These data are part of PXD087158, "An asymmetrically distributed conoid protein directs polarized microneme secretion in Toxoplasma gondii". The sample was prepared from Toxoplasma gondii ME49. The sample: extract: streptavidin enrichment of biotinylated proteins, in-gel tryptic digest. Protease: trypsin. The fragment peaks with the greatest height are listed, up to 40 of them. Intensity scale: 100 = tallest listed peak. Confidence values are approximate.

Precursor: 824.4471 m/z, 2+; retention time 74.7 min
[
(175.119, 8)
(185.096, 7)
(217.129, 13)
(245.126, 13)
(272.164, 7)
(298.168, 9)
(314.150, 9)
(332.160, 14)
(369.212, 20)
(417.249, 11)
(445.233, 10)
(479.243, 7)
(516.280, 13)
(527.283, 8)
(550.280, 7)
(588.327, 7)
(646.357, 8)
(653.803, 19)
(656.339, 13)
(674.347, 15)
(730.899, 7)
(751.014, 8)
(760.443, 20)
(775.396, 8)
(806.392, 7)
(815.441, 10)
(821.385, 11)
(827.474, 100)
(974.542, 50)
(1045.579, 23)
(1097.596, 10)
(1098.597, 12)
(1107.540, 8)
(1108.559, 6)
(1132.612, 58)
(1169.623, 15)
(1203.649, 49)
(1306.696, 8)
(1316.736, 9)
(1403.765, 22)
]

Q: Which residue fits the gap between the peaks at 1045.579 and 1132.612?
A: The gap comes to 87.033. The residue that fits is serine (S), residue mass 87.032.

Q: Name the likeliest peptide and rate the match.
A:
  FPSLASAFPAAAATGLR (firm)

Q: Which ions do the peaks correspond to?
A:
827.47  y9
1132.61  y12
974.54  y10
1203.65  y13
1045.58  y11
1403.77  y15
369.21  PSLA internal
674.35  b7
332.16  b3
656.34  b7-18
245.13  b2
516.28  b5
815.44  precursor-18(2+)
314.15  b3-18
1316.74  y14
646.36  a7
175.12  y1
527.28  PSLASA internal

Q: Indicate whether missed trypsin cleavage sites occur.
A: The peptide contains none.

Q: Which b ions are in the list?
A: b2, b3, b5 and b7.